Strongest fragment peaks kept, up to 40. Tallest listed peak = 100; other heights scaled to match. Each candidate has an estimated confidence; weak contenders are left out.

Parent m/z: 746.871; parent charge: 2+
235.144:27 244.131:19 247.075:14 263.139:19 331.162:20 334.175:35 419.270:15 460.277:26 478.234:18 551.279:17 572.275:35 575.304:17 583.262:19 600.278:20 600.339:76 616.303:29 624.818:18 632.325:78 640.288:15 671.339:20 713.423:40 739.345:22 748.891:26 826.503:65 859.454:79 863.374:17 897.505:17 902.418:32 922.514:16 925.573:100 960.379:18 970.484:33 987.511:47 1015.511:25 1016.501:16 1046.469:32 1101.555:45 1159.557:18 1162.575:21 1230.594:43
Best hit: VYAIC[Carbamidomethyl]THGIFSGPA
Probability correct: 0.99
Modified residues: carbamidomethylation on C5; Calculated monoisotopic mass: 1491.7180 Da; Matched intensity: 31%; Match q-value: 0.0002; Order not fixed by the main ion series: V1-Y2, C5-G8, G12-A14
Annotated peaks:
- 235.144: a2
- 244.131: y3
- 263.139: b2
- 331.162: y4
- 334.175: b3
- 478.234: y5
- 616.303: b11-18(2+)
- 902.418: b8
- 987.511: a9
- 1015.511: b9
- 1046.469: y10
- 1159.557: y11
- 1162.575: b10
- 1230.594: y12

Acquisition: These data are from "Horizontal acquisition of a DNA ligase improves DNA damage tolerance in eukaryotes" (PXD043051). The sample derives from Adineta vaga. Sample conditions: material: whole animal soluble protein extract. Protein digestion was performed with trypsin. The mass spectrometer was timsTOF Pro.